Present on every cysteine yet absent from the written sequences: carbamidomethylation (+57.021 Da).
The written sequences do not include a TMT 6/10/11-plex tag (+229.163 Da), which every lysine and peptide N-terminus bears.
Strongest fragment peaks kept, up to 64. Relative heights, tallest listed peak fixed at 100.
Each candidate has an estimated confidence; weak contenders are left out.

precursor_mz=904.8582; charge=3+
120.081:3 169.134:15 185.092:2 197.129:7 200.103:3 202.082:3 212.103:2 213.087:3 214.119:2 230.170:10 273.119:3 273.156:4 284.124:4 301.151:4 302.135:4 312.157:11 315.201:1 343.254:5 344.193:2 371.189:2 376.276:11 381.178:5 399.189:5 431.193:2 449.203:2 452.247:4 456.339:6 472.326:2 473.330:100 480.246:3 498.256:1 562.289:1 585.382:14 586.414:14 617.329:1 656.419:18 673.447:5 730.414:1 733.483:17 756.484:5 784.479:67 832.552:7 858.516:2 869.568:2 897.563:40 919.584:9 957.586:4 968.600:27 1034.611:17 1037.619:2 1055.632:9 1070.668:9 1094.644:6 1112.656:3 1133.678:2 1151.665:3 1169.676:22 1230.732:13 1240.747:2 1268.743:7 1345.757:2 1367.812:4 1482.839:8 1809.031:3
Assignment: LLEAQIASGGVVDPVN(deam)SVFLPK, 99%
Modifications: deamidation on N16; Mass error: +0.5 ppm; Bond coverage: 21 of 21; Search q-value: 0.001; From protein: Desmoplakin (DSP, P15924); Protein positions: 2124-2145; Precursor neutral mass: 2711.553 Da
Fragment assignments:
| m/z | ion |
|---|---|
| 376.276 | y1 |
| 473.330 | y2 |
| 586.414 | y3 |
| 733.483 | y4 |
| 832.552 | y5 |
| 919.584 | y6 |
| 1034.611 | y7 |
| 1133.678 | y8 |
| 1230.732 | y9 |
| 1345.757 | y10 |
| 343.254 | b1 |
| 456.339 | b2 |
| 585.382 | b3 |
| 656.419 | b4 |
| 784.479 | b5 |
| 897.563 | b6 |
| 968.600 | b7 |
| 1055.632 | b8 |
| 1112.656 | b9 |
| 1169.676 | b10 |
| 1268.743 | b11 |
| 1367.812 | b12 |
| 1482.839 | b13 |
| 1037.619 | b8-H2O |
| 1094.644 | b9-H2O |
| 1151.665 | b10-H2O |
| 756.484 | a5 |
| 869.568 | a6 |
| 1240.747 | a11 |
| 169.134 | PV-CO internal |
| 185.092 | DP-CO internal |
| 197.129 | PV internal |
| 200.103 | AQ internal |
| 202.082 | SGG internal |
| 213.087 | DP internal |
| 214.119 | GGV internal |
| 273.119 | ASGG internal |
| 284.124 | VN(deam)S-H2O internal |
| 301.151 | SGGV internal |
| 302.135 | VN(deam)S internal |
| 312.157 | VDP internal |
| 399.189 | PVN(deam)S internal |
| 449.203 | N(deam)SVF internal |
| 498.256 | PVN(deam)SV internal |
| 120.081 | imm(F) |
| 230.170 | intact tag |

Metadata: The material is from Homo sapiens. Sample conditions: material: esophageal biopsy; multiplexed: Barrett's esophagus, paired adjacent normal and non-Barrett's control biopsies. Protein digestion was performed with trypsin. The experiment used Q Exactive HF-X as its mass spectrometer. Fragments with a clear isotope pattern were recalculated as singly charged ions.